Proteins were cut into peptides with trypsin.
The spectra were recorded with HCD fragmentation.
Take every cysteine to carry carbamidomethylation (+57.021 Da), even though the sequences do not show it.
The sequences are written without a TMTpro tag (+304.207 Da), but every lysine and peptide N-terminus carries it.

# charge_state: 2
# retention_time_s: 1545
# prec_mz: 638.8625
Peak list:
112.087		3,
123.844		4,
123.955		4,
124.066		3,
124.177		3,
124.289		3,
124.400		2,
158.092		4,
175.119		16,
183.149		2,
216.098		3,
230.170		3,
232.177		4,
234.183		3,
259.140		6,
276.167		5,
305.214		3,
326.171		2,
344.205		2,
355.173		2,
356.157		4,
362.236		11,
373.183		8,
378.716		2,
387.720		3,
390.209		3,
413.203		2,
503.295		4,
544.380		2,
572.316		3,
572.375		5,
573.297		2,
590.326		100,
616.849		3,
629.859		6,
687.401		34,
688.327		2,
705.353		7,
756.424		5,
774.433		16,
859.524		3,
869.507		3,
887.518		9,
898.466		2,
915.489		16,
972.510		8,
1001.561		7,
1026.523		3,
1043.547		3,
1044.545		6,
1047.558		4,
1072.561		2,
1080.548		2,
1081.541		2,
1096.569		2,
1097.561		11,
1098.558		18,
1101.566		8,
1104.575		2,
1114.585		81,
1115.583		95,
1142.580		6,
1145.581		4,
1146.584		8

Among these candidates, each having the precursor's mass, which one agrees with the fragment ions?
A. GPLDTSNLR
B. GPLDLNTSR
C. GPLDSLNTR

Chosen: C (GPLDSLNTR). The matched b and y ions number 7 for A, 7 for B and 13 for C.

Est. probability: 99%
Peak annotations: imm(R-NH3) (112.087), y1-NH3 (158.092), y1 (175.119), internal NT (216.098), y2-NH3 (259.140), y2 (276.167), whole tag (305.214), internal PLD (326.171), b1 (362.236), y3-NH3 (373.183), y3 (390.209), internal PLDS (413.203), y4 (503.295), a3 (544.380), y5-H2O (572.316), b3 (572.375), y5-NH3 (573.297), y5 (590.326), parent-H2O^2 (629.859), b4 (687.401), y6-NH3 (688.327), y6 (705.353), b5-H2O (756.424), b5 (774.433), a6 (859.524), b6-H2O (869.507), b6 (887.518), y8-NH3 (898.466), y8 (915.489), b7 (1001.561)